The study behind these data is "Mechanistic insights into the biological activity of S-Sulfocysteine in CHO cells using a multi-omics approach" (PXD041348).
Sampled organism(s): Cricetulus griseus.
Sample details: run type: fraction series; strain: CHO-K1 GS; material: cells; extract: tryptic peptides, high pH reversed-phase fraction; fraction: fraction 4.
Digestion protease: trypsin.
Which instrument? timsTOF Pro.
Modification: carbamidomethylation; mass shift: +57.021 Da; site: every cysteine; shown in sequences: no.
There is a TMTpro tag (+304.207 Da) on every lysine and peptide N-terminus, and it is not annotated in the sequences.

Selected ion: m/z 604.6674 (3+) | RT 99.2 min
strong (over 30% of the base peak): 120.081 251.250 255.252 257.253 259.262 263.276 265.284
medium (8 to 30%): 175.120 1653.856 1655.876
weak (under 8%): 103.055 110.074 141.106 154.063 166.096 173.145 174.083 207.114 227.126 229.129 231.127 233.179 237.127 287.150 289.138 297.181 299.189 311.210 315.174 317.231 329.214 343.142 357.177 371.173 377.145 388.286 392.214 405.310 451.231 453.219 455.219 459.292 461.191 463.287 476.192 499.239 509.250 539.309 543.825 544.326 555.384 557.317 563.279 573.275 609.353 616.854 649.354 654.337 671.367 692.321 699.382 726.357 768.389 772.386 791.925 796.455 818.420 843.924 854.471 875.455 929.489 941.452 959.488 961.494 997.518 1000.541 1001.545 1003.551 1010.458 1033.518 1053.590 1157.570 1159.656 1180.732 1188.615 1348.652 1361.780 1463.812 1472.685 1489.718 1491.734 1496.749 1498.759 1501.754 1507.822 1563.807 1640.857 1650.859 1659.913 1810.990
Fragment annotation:
y(1)	175.120
y(3)	451.231
y(5)	726.357
b(2)	539.309
b(3)	654.337
b(4)++	543.825
b(6)	1361.780
immonium F	120.081
Peptide call: SFDKFQFER (confidence 0.85)
PTMs: only the fixed ones | Calculated mass: 1810.9863 Da | Mass error: -3.3 ppm | Intensity explained: 9% | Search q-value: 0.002 | Neutral mass: 1810.980 Da